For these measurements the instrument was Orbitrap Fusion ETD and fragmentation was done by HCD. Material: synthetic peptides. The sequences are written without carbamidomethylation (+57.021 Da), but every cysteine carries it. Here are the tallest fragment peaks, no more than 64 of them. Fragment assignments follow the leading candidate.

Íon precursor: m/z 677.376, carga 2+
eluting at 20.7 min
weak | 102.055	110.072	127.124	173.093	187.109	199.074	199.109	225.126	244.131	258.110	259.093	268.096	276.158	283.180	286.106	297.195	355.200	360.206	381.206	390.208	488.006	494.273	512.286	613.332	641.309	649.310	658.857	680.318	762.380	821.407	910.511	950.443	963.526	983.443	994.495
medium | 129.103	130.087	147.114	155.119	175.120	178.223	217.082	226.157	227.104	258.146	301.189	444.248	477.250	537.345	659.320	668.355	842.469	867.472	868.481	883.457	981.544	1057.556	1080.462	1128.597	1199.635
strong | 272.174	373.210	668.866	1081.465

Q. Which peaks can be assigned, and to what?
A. 147.114 -> y1, 276.158 -> y2, 373.210 -> y3, 444.248 -> y4, 842.469 -> y8, 1057.556 -> y10, 1128.597 -> y11, 1199.635 -> y12, 155.119 -> b1, 226.157 -> b2, 297.195 -> b3, 512.286 -> b5, 910.511 -> b9, 981.544 -> b10, 129.103 -> y1-H2O, 130.087 -> y1-NH3, 258.146 -> y2-H2O, 355.200 -> y3-H2O, 477.250 -> y9-NH3++, 494.273 -> b5-H2O, 390.208 -> b8-H2O++, 963.526 -> b10-H2O, 127.124 -> a1, 668.866 -> prec-NH3++, 199.109 -> int(PT), 227.104 -> int(PE), 102.055 -> immonium E

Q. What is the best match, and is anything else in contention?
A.
1. [+26.0157]-KAASQPTSLAPEK (90%)